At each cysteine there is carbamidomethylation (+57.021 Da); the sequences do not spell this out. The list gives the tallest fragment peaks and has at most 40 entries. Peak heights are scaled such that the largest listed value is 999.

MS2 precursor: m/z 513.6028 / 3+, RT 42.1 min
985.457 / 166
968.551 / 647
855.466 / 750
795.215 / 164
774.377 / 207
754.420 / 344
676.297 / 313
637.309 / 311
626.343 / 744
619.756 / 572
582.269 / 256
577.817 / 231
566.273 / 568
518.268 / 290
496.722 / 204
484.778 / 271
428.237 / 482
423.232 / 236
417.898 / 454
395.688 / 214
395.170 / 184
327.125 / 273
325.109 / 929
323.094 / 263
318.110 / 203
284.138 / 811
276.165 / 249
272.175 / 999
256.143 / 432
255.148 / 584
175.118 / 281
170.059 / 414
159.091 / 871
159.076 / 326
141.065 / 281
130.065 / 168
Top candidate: ASEPWITSHLELR
Estimated confidence: 0.99
Other candidates: none close
Mods: none
Molecular formula: C69H107N19O21
Calculated mass: 1537.7889 Da
Precursor mass error: -1.5 ppm
Explained intensity: 39%
Cleavages seen: 7 of 12
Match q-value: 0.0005
From protein: Menaquinone reductase (menJ, A0QRI8)
Precursor neutral mass: 1537.787 Da
Stretches of unproven order: A1-S2, S8-L12
Peaks accounted for:
141.065: b2-H2O
159.076: b2
159.091: imm. W
175.118: y1
417.898: y10(3+)
428.237: y7(2+)
484.778: y8(2+)
577.817: y9(2+)
626.343: y10(2+)
754.420: y6
855.466: y7
968.551: y8

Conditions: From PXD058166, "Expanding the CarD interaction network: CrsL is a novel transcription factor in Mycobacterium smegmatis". Material from Mycolicibacterium smegmatis was analysed. Sample details: material: cells; genotype: CarD-FLAG; treatment: anhydrotetracycline induction; dose: 1 ng/mL anhydrotetracycline; time: stationary phase (24 h); medium: Middlebrook 7H9 with 0.2% glycerol and 0.05% Tween 80; extract: anti-FLAG immunoprecipitation eluate. The protein sample was treated with trypsin for digestion. Measured on Orbitrap Fusion Lumos (HCD).